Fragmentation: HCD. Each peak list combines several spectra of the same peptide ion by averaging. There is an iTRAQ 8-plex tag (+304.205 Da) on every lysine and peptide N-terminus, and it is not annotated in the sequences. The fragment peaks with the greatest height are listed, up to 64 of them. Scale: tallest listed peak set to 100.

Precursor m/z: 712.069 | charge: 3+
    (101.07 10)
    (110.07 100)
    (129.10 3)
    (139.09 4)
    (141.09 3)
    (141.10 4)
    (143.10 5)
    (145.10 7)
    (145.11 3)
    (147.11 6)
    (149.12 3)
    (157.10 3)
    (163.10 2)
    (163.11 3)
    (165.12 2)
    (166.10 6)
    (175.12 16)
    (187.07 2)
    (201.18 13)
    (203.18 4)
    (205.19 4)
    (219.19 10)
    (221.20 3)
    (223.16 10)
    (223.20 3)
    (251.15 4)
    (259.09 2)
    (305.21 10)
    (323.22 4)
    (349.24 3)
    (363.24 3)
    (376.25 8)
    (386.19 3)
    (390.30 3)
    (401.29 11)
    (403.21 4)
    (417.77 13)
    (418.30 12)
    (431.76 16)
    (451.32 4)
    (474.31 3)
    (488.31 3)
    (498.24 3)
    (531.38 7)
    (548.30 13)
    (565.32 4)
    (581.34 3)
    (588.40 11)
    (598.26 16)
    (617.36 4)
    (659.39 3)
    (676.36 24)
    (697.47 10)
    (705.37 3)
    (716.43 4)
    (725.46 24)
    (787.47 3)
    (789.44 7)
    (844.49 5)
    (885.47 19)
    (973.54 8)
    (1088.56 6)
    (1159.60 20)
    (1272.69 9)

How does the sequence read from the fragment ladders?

Neutral precursor mass: 2133.185 Da, from m/z 712.069 at charge 3+.

The y series is read from the C-terminus and starts from water plus a proton (19.018):
y1 175.12: +156.10 = R
y3 401.29: +226.17 = a mass that would fit L/I + L/I
y5 617.36: +216.07 = a gap that may be D + T, or E + S (this step gives no order)
y6 716.43: +99.07 = V
y7 844.49: +128.06 = Q
y8 973.54: +129.05 = E
y9 1088.56: +115.02 = D
y10 1159.60: +71.04 = A
y11 1272.69: +113.09 = L/I
Gap from the last y ion to MH+: 861.50 = a stretch of undetermined residues

b series, read from the N-terminus, beginning at a proton (1.007):
b1 418.30: +417.29 = L/I with the terminal +304.21
b2 531.38: +113.08 = L/I
b3 588.40: +57.02 = G
b4 725.46: +137.06 = H

Given the precursor mass, the b ion at 725.46 and the y ion at 1272.69 break bonds that are 137.05 apart: H

So far the sequence reads LLGHHLADEQV[gap 216.07][gap 226.17]R, with masses in place of the unread parts. Leu and Ile weigh the same, so both are written L.

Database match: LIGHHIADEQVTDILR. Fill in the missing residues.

TD weighs 216.075, for the gap of 216.07.
IL weighs 226.168, for the gap of 226.17.
Total: 2133.185 Da calculated, 2133.185 Da from the precursor.

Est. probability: 0.99
Peak assignments:
101.07	immonium Q
110.07	immonium H
175.12	y1
187.07	AD internal
223.16	HI-CO internal
251.15	HI internal
305.21	intact tag
363.24	b4(2+)
390.30	a1
401.29	y3
418.30	b1
431.76	b5(2+)
488.31	b6(2+)
531.38	b2
581.34	b8(2+)
588.40	b3
617.36	y5
697.47	a4
705.37	y12(2+)
716.43	y6
725.46	b4
844.49	y7
973.54	y8
1088.56	y9
1159.60	y10
1272.69	y11